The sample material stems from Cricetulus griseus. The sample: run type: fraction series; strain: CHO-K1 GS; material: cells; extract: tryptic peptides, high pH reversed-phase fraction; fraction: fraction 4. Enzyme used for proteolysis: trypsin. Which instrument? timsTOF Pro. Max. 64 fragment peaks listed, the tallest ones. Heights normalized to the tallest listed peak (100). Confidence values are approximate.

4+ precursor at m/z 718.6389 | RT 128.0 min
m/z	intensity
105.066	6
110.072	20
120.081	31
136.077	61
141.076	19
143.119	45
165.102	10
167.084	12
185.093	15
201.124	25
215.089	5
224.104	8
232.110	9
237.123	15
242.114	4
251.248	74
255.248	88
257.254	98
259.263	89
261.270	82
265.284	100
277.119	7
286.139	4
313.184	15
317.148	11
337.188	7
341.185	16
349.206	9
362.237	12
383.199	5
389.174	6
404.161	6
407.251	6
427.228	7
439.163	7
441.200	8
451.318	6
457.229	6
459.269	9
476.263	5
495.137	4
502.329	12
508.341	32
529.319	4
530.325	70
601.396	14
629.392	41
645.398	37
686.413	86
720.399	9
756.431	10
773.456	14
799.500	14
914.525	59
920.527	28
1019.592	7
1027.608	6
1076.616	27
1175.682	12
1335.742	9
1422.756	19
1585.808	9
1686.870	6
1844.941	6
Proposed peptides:
  [TMTpro]-GPAVGIDLGTTYSC[Carbamidomethyl]VGVFQHGK[TMTpro] [0.99]
Elemental formula: C116[13C]14H205N29[15N]4O37S; Precursor error: +0.7 ppm; Intensity explained: 43%; Bonds covered: 18 of 21; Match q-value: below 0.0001; Neutral mass: 2870.526 Da
Peak labels:
* 686.413 = b5
* 530.325 = b3
* 136.077 = imm Y
* 914.525 = b7
* 629.392 = b4
* 645.398 = y3
* 508.341 = y2
* 120.081 = imm F
* 920.527 = y5
* 1076.616 = y7
* 110.072 = imm H
* 1422.756 = y10
* 601.396 = a4
* 773.456 = y4
* 799.500 = b6
* 362.237 = b1
* 502.329 = a3
* 1175.682 = y8
* 756.431 = y4-NH3
* 1585.808 = y11
* 1019.592 = y6
* 451.318 = y1
* 1844.941 = y14
* 1027.608 = b8
* 404.161 = internal SC[Carbamidomethyl]VG
* 1686.870 = y12
* 286.139 = internal GID